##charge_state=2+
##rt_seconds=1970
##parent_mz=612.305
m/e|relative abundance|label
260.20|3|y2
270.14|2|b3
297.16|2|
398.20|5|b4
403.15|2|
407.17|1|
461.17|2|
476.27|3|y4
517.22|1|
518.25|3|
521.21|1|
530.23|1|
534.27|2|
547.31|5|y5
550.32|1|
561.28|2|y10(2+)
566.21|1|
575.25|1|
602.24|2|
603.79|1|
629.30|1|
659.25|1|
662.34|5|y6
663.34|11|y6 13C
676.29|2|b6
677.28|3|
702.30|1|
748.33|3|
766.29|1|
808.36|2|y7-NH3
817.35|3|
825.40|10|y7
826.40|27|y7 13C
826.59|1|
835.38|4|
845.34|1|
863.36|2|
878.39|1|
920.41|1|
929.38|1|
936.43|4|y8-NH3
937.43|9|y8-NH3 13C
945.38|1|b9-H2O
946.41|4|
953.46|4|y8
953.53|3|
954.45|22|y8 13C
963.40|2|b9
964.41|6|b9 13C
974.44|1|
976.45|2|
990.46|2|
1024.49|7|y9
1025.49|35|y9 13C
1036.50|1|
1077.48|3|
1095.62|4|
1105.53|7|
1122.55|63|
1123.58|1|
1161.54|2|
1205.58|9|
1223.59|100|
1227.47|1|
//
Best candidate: TPAQYDASELK picked at isotope +1 (90%)
PTMs: none
Chemical formula: C53H83N13O20
Theoretical neutral mass: 1221.5877 Da
Explained intensity: 40%
Neutral mass: 1222.595 Da (M+1 peak)

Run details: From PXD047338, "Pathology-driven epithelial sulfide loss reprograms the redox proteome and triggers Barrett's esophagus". Origin (species): Homo sapiens. Sample details: material: esophageal biopsy. Digest: trypsin. Instrument = timsTOF Pro 2.